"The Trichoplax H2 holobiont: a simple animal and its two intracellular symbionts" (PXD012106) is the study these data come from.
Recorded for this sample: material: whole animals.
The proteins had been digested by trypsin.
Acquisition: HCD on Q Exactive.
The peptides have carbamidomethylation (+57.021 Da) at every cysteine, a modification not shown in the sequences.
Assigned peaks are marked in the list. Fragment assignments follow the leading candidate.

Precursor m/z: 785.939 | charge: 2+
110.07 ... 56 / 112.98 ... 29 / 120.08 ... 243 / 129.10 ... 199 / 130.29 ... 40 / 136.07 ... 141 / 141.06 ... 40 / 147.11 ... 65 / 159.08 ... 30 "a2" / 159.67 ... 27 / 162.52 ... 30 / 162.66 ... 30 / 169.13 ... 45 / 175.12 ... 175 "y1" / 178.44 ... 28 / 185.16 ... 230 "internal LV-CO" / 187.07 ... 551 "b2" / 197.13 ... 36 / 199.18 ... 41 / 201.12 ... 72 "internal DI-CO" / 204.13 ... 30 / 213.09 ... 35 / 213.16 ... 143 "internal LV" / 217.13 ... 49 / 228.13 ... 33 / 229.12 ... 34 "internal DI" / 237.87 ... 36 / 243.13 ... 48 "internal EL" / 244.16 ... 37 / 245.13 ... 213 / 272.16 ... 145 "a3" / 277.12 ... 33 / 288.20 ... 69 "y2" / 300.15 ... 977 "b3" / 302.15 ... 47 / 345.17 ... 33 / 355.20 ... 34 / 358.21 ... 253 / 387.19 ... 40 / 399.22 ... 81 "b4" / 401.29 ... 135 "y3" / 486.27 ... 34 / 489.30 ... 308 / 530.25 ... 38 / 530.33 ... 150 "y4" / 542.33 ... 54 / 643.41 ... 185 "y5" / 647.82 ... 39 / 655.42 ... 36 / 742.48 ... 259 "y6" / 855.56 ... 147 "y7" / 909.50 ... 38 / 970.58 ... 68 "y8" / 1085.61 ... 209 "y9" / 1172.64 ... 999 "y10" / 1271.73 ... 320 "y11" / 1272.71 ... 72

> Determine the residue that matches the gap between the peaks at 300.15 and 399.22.
Delta = 99.07; match: valine (V) (residue mass 99.07).

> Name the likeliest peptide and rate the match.
GELVSDDIVLELLR
Certainty: 0.99
Other candidates: none close

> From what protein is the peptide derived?
Adenylate kinase (TRIADDRAFT_21322, B3RP24, Trichoplax adhaerens), residues 53 to 66.

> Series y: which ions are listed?
y1, y2, y3, y4, y5, y6, y7, y8, y9, y10 and y11.